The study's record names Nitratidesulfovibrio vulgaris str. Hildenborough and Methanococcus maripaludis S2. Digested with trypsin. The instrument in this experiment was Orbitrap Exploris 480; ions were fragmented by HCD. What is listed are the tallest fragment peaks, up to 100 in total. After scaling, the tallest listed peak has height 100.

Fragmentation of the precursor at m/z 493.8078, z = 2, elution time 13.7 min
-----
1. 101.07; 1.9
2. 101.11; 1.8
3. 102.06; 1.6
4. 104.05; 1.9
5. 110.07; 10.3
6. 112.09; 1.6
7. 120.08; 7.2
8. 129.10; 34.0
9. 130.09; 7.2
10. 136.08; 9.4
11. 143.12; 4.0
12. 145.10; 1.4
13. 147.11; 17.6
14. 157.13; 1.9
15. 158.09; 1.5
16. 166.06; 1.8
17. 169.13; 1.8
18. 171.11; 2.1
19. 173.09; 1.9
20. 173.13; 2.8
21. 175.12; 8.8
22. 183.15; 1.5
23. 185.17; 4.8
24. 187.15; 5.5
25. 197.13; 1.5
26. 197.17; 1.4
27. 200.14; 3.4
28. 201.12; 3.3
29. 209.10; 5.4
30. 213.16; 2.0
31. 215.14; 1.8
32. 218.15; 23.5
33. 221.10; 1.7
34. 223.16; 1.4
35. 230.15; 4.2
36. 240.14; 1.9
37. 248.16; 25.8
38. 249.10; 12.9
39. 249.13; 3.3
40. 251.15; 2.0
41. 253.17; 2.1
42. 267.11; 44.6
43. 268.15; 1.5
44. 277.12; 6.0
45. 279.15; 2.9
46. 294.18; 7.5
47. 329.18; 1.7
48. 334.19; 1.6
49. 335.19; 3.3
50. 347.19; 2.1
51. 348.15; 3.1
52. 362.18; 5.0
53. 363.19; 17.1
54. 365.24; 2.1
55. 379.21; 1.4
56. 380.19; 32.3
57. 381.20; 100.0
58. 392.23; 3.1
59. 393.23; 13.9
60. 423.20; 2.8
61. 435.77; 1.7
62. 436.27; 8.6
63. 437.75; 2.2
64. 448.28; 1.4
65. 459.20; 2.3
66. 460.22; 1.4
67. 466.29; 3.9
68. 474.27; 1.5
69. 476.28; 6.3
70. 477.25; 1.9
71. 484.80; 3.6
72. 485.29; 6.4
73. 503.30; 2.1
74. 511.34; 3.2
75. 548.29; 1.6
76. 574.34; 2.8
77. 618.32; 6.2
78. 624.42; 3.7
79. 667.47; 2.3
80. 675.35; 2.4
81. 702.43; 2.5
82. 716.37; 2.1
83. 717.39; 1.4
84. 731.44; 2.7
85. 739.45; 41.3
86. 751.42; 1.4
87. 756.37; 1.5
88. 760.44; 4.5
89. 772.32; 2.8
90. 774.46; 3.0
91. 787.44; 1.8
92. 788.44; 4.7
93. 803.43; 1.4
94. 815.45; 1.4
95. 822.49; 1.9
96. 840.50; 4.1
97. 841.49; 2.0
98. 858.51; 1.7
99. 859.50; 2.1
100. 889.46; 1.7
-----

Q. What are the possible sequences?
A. LRQLLDTK
Conf.: good
Next best: none

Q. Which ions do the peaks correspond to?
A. 147.11: y1 | 248.16: y2 | 363.19: y3 | 511.34: b4 | 624.42: b5 | 739.45: b6 | 840.50: b7 | 129.10: y1-H2O | 130.09: y1-NH3 | 230.15: y2-H2O | 253.17: b2-NH3 | 822.49: b7-H2O | 484.80: precursor-H2O²⁺ | 485.29: precursor-NH3²⁺ | 101.07: imm Q | 101.11: imm K | 112.09: imm R-NH3

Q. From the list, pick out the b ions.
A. b4, b5, b6 and b7.

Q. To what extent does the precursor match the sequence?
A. Theoretical m/z = 493.8033, thus error = +9.1 ppm.

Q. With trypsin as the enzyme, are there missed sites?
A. n = 1; after R2.

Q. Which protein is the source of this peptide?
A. Phosphoenolpyruvate synthase (DVU_1833, Q72B07, Nitratidesulfovibrio vulgaris), residues 1089 to 1096.